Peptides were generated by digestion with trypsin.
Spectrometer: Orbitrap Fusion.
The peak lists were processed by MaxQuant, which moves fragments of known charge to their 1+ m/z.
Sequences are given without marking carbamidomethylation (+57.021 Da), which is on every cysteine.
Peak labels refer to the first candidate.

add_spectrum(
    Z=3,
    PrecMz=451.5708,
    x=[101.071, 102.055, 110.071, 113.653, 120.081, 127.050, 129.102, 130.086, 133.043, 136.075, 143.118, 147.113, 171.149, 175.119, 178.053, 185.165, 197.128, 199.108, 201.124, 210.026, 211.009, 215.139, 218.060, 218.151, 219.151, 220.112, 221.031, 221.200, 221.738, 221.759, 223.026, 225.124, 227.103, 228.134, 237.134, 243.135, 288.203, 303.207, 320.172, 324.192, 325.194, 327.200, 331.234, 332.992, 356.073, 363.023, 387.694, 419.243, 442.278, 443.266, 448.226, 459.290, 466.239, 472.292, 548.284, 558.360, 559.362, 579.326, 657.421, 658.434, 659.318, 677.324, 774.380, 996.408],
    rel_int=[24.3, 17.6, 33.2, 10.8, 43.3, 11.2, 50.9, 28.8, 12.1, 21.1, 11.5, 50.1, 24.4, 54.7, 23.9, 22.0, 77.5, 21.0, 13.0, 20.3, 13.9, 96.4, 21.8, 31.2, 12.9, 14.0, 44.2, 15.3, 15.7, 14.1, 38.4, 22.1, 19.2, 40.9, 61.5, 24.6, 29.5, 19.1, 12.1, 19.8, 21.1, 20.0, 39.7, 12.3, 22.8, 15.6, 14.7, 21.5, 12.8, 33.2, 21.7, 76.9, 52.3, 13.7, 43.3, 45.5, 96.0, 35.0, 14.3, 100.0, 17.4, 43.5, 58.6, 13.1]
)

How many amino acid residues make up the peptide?
11 amino acid residues.

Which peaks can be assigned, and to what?
y1: 175.119
y2: 288.203
y3: 419.243
y4: 548.284
y5: 677.324
y6: 774.380
y6²⁺: 387.694
b2: 237.134
b4: 466.239
b5: 579.326
y5-H2O: 659.318
b3-H2O: 320.172
b4-H2O: 448.226
immonium Q: 101.071
immonium E: 102.055
immonium H: 110.071

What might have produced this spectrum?
1) VHTQLPEEMIR (prob. 0.99)

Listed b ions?
b2, b4 and b5.

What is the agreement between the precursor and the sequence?
The mass error is -0.9 ppm, as the calculated m/z is 451.5712.

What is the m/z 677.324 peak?
m/z 677.324: y5, the last 5 residues (EEMIR), charge 1+.

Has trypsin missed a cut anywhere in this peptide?
Missed sites: 0.